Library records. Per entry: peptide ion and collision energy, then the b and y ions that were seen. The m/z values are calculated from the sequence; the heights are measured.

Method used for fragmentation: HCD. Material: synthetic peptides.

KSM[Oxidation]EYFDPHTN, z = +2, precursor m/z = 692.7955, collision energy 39
133.061   23.00 = y1
216.134   11.00 = b2
234.108   28.00 = y2
363.170   5.00 = b3
371.167   58.01 = y3
447.193   3.00 = y7^2
468.220   100.00 = y4
492.212   7.00 = b4
583.247   5.00 = y5
655.276   14.00 = b5
730.315   2.00 = y6
802.344   18.01 = b6
893.379   3.00 = y7
917.371   41.99 = b7

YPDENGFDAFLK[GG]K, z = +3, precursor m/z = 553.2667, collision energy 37
147.113   12.00 = y1
261.123   6.00 = b2
325.205   4.00 = y4^2
376.150   13.00 = b3
389.251   100.00 = y2
502.335   73.00 = y3
505.193   20.00 = b4
619.236   13.00 = b5
649.403   47.00 = y4
676.257   43.99 = b6
720.440   22.00 = y5
823.326   3.00 = b7
835.467   18.99 = y6
938.353   30.00 = b8
1009.390   2.00 = b9
1039.557   2.00 = y8

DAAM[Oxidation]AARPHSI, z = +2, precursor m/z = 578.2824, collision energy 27
132.102   1.28 = y1
187.071   33.33 = b2
219.134   21.79 = y2
258.108   42.31 = b3
352.163   2.56 = b7^2
356.193   5.13 = y3
405.144   29.49 = b4
449.732   48.71 = y8^2
453.246   67.97 = y4
469.219   74.37 = b9^2
476.181   12.82 = b5
485.250   100.00 = y9^2
512.735   70.51 = b10^2
520.769   33.33 = y10^2
547.218   7.69 = b6
609.347   28.20 = y5
680.384   39.75 = y6
703.319   55.13 = b7
751.421   61.52 = y7
800.372   2.56 = b8
898.456   24.35 = y8
937.431   14.10 = b9
969.493   8.97 = y9

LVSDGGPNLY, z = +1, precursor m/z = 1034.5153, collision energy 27
213.160   4.00 = b2
295.165   3.00 = y2
300.192   1.00 = b3
409.208   3.00 = y3
415.219   3.00 = b4
472.240   3.00 = b5
506.261   100.00 = y4
529.262   12.00 = b6
563.282   20.00 = y5
620.304   13.00 = y6
626.314   3.00 = b7
735.331   6.00 = y7
740.357   28.00 = b8
822.363   17.00 = y8
853.441   42.99 = b9
921.431   2.00 = y9

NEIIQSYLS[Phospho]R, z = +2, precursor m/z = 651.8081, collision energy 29
175.119   10.00 = y1
244.093   100.00 = b2
342.117   3.00 = y2
357.177   85.99 = b3
470.261   7.00 = b4
618.265   6.00 = y4
705.297   17.00 = y5
946.439   32.01 = y7
1059.523   15.00 = y8

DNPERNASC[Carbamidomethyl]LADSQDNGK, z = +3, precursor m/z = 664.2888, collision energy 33
147.113   4.00 = y1
204.134   10.00 = y2
230.077   38.99 = b2
318.177   24.00 = y3
363.662   3.00 = b6^2
382.164   1.00 = y7^2
399.180   16.00 = b7^2
433.204   24.00 = y4
442.696   5.00 = b8^2
522.712   7.00 = b9^2
554.240   1.00 = y10^2
561.263   12.00 = y5
612.274   4.00 = b5
648.295   54.98 = y6
726.317   8.00 = b6
763.322   93.02 = y7
768.347   3.00 = y14^2
797.354   18.01 = b7
832.868   5.00 = y15^2
834.359   100.00 = y8
881.395   68.99 = y16^2
884.386   18.99 = b8
947.443   25.00 = y9
1044.416   33.01 = b9
1107.474   9.00 = y10
1157.500   5.00 = b10
1194.505   3.00 = y11
1228.537   1.00 = b11

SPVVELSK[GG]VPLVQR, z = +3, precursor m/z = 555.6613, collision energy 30
175.119   3.00 = y1
185.092   7.00 = b2
284.160   12.00 = b3
303.178   3.00 = y2
306.695   26.00 = y5^2
356.229   2.00 = y6^2
383.229   7.00 = b4
402.246   9.00 = y3
477.766   1.00 = b8^2
512.271   9.00 = b5
515.330   7.00 = y4
520.814   2.00 = y8^2
527.301   1.00 = b9^2
577.356   1.00 = y9^2
612.383   100.00 = y5
625.356   9.00 = b6
691.412   1.00 = y11^2
711.451   8.00 = y6
954.525   2.00 = b8
1040.621   1.00 = y8
1053.594   1.00 = b9

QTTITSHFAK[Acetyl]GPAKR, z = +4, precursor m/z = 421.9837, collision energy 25
175.119   2.00 = y1
230.114   3.00 = b2
236.156   4.00 = y4^2
264.666   2.00 = y5^2
303.214   1.00 = y2
349.719   4.00 = y6^2
351.870   21.00 = y9^3
374.251   3.00 = y3
380.881   12.00 = y10^3
385.238   11.00 = y7^2
414.563   100.00 = y11^3
452.258   23.00 = y12^3
458.772   28.00 = y8^2
471.304   5.00 = y4
485.940   17.00 = y13^3
494.248   3.00 = b9^2
519.623   2.00 = y14^3
527.301   15.00 = y9^2
528.325   12.00 = y5
570.817   12.00 = y10^2
621.341   42.99 = y11^2
677.883   8.00 = y12^2
698.431   3.00 = y6
728.407   1.00 = y13^2
769.468   3.00 = y7
916.536   2.00 = y8

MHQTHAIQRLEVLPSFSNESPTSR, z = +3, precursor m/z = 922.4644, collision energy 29
175.119   14.28 = y1
269.107   71.44 = b2
397.165   23.80 = b3
460.251   9.52 = y4
498.213   9.52 = b4
547.283   19.04 = y5
604.781   28.56 = y11^2
635.272   9.52 = b5
673.343   47.61 = b11^2
722.878   33.33 = b12^2
779.420   52.39 = b13^2
790.369   9.52 = y7
819.393   9.52 = b7
877.401   14.28 = y8
1030.542   23.80 = y18^2
1066.061   28.56 = y19^2
1111.501   14.28 = y10
1134.590   23.80 = y20^2
1185.114   47.61 = y21^2
1208.554   100.00 = y11
1249.143   61.91 = y22^2
1321.638   14.28 = y12

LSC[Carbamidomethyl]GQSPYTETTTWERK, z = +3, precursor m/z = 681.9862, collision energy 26
201.123   20.00 = b2
303.214   5.00 = y2
361.154   4.00 = b3
410.719   2.00 = y6^2
418.175   2.00 = b4
432.257   2.00 = y3
461.243   3.00 = y7^2
546.234   4.00 = b5
576.288   3.00 = y9^2
618.336   5.00 = y4
633.266   4.00 = b6
706.346   43.99 = y11^2
719.383   4.00 = y5
749.862   60.01 = y12^2
813.892   14.00 = y13^2
820.431   6.00 = y6
842.402   100.00 = y14^2
921.479   6.00 = y7
922.418   77.00 = y15^2
965.934   47.00 = y16^2
1050.521   4.00 = y8
1151.569   4.00 = y9
1411.685   3.00 = y11

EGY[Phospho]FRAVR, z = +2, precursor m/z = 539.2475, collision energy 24
175.119   48.00 = y1
274.187   11.00 = y2
324.701   21.00 = y5^2
345.224   21.00 = y3
430.101   4.00 = b3
446.215   6.00 = y6^2
474.726   100.00 = y7^2
501.326   5.00 = y4
648.394   4.00 = y5
733.271   3.00 = b5
804.308   4.00 = b6
903.376   31.01 = b7

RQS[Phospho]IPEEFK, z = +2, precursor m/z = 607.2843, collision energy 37
147.113   85.99 = y1
285.167   30.00 = b2
294.181   100.00 = y2
423.224   14.00 = y3
452.165   4.00 = b3
552.266   5.00 = y4
565.249   8.00 = b4
649.319   37.99 = y5
762.403   6.00 = y6
791.345   21.00 = b6
920.387   18.01 = b7
1067.456   2.00 = b8

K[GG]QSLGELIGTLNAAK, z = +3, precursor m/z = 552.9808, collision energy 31
147.113   4.00 = y1
218.150   3.00 = y2
289.187   2.00 = y3
371.204   3.00 = b2
379.196   4.00 = b6^2
394.237   3.00 = y8^2
403.230   7.00 = y4
435.738   5.00 = b7^2
458.236   1.00 = b3
516.314   9.00 = y5
520.790   1.00 = b9^2
571.320   7.00 = b4
617.362   15.00 = y6
628.341   6.00 = b5
674.383   100.00 = y7
757.384   46.00 = b6
787.467   23.00 = y8
870.468   58.01 = b7
983.552   2.00 = b8

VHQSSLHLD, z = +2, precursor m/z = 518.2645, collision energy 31
237.135   85.99 = b2
247.129   13.00 = y2
365.193   16.00 = b3
384.188   21.00 = y3
395.204   83.01 = b7^2
451.746   13.00 = b8^2
468.730   100.00 = y8^2
652.341   13.00 = b6
671.336   27.00 = y6
789.400   8.00 = b7
799.394   41.99 = y7